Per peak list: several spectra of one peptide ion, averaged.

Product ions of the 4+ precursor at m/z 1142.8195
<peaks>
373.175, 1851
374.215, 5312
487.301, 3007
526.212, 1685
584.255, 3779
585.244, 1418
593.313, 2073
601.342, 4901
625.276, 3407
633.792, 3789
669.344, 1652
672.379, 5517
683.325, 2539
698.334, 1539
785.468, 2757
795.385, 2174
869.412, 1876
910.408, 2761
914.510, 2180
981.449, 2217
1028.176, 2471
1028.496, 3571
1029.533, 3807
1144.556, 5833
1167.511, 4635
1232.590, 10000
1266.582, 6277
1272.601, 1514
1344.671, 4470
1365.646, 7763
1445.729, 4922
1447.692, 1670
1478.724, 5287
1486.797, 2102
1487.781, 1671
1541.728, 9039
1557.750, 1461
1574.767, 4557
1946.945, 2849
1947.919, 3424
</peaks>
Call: VRQDTVLASNTSTIPISELANALERPENFC(cam)GMHFFNPVHR (prob. 0.55)
Annotated peaks:
<peaks>
373.175, 1851 ?
374.215, 5312 ?
487.301, 3007 ?
526.212, 1685 ?
584.255, 3779 ?
585.244, 1418 ?
593.313, 2073 b11++
601.342, 4901 ?
625.276, 3407 ?
633.792, 3789 ?
669.344, 1652 ?
672.379, 5517 ?
683.325, 2539 ?
698.334, 1539 ?
785.468, 2757 ?
795.385, 2174 ?
869.412, 1876 ?
910.408, 2761 ?
914.510, 2180 ?
981.449, 2217 ?
1028.176, 2471 y26+++
1028.496, 3571 y26+++ isotope
1029.533, 3807 ?
1144.556, 5833 ?
1167.511, 4635 y9-NH3
1232.590, 10000 ?
1266.582, 6277 ?
1272.601, 1514 ?
1344.671, 4470 ?
1365.646, 7763 ?
1445.729, 4922 ?
1447.692, 1670 ?
1478.724, 5287 ?
1486.797, 2102 b14
1487.781, 1671 b14 isotope
1541.728, 9039 y26++
1557.750, 1461 ?
1574.767, 4557 ?
1946.945, 2849 ?
1947.919, 3424 ?
</peaks>

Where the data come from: The sample is from Escherichia coli. Peptides were fragmented with HCD.